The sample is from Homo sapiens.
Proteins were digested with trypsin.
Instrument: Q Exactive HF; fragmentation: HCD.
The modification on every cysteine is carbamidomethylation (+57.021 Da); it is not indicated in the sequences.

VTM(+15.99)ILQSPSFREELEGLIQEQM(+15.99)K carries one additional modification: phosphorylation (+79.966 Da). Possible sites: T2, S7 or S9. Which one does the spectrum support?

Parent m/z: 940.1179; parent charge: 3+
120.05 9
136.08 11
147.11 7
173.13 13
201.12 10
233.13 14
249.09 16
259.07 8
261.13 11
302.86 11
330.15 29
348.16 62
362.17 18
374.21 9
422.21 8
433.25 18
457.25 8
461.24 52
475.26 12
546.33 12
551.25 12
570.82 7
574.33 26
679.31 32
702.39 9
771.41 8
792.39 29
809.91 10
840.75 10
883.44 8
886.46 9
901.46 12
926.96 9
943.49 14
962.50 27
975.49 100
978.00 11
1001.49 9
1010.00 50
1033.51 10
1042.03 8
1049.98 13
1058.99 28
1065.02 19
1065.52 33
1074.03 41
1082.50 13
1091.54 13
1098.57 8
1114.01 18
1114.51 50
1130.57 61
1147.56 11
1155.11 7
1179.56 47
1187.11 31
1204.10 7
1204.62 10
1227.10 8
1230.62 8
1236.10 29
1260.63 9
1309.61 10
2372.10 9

The site of modification is S7; the peptide is VTM(+15.99)ILQS(+79.97)PSFREELEGLIQEQM(+15.99)K. When tested against y15++ at 926.96 and y16++ at 975.49, the placement at S7 holds and the placement at S9 does not. The ions b3+ at 348.16, b4+ at 461.24 and y19++ at 1179.56 fit S7 and not T2.

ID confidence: high
Fragment assignments: 147.11 y1+, 422.21 y3+, 551.25 y4+, 679.31 y5+, 792.39 y6+, 962.50 y8+, 1091.54 y9+, 1204.62 y10+, 809.91 y13++, 883.44 y14++, 926.96 y15++, 975.49 y16++, 1058.99 y17++, 1179.56 y19++, 1236.10 y20++, 1309.61 y21++, 201.12 b2+, 348.16 b3+, 461.24 b4+, 574.33 b5+, 702.39 b6+, 943.49 y16-CH4SO++, 1010.00 y17-H3PO4++, 1049.98 y17-H2O++, 1074.03 y18-H3PO4++, 1114.01 y18-H2O++, 1114.51 y18-NH3++, 1130.57 y19-H3PO4++, 1147.56 y19-CH4SO++, 1187.11 y20-H3PO4++, 1204.10 y20-CH4SO++, 1227.10 y20-H2O++, 1260.63 y21-H3PO4++, 330.15 b3-H2O+, 771.41 b7-H3PO4+, 173.13 a2+, 433.25 a4+, 546.33 a5+, 233.13 internal M(+15.99)I-CO, 249.09 internal TM(+15.99), 261.13 internal M(+15.99)I, 362.17 internal TM(+15.99)I, 374.21 internal M(+15.99)IL, 475.26 internal TM(+15.99)IL